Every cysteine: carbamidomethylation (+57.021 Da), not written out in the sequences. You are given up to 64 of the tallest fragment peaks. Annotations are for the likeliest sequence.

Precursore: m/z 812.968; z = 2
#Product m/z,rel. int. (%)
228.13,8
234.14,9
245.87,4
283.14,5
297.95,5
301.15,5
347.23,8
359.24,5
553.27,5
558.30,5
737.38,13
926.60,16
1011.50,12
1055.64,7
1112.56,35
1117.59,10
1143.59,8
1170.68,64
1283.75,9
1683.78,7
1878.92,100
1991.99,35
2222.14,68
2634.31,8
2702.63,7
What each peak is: 228.13 b3+, 359.24 y3+, 553.27 b6-NH3+, 926.60 y8+, 1055.64 y9+, 1170.68 y10+, 1283.75 y11+
Proposed peptide: GAVNIDEILDLLAIR
Probability: 90%
Elemental formula: C72H125N19O23
Calculated mass: 1623.9196 Da
Explained intensity: 25%
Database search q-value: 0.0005
Residues the ladder does not order: G1-V3, I8-L12, A13-R15

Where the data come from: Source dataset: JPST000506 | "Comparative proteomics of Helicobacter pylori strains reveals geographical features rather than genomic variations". Conditions of this sample: organism: Helicobacter pylori. Enzymatic digestion was performed using trypsin.